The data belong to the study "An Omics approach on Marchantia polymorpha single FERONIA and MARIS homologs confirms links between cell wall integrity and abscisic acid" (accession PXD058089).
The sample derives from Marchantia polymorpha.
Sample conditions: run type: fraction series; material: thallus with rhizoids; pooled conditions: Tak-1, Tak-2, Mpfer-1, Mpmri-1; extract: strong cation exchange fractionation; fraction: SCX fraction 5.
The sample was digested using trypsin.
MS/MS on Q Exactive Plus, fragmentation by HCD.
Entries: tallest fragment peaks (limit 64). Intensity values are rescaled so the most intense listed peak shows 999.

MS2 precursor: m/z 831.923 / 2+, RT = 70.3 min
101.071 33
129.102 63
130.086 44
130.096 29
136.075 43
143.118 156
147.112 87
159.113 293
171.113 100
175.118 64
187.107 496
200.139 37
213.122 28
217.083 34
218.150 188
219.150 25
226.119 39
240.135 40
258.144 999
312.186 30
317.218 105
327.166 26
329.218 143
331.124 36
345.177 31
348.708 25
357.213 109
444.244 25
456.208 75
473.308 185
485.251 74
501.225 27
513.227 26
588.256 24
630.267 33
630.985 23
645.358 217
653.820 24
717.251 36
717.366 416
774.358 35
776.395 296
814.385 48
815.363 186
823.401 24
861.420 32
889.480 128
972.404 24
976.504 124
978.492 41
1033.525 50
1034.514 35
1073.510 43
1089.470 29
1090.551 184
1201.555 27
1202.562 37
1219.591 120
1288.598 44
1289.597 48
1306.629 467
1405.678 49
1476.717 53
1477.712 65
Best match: SVAVSENSLMGDGVVAK - almost certain
PTMs: none | Calculated mass: 1661.8294 Da | Species: Marchantia polymorpha | Order not fixed by the main ion series: S1-V2, G11-D12, G13-V14
Fragment matches: y_1-H2O at 129.10, y_1-NH3 at 130.09, internal VA-CO at 143.12, y_1 at 147.11, a_2 at 159.11, internal VA at 171.11, b_2 at 187.11, y_2-H2O at 200.14, internal SE at 217.08, y_2 at 218.15, b_3-H2O at 240.14, b_3 at 258.14, y_3 at 317.22, a_4 at 329.22, internal SEN at 331.12, b_4 at 357.21, b_5 at 444.24, y_5 at 473.31, y_7 at 645.36, y_13^2 at 653.82, b_8 at 774.36, y_8 at 776.40, parent-NH3^2 at 823.40, y_9 at 889.48, y_10 at 976.50, y_11 at 1090.55, y_12-NH3 at 1202.56, y_12 at 1219.59, y_13-NH3 at 1289.60, y_13 at 1306.63, y_15 at 1476.72, y_15 M+1 at 1477.71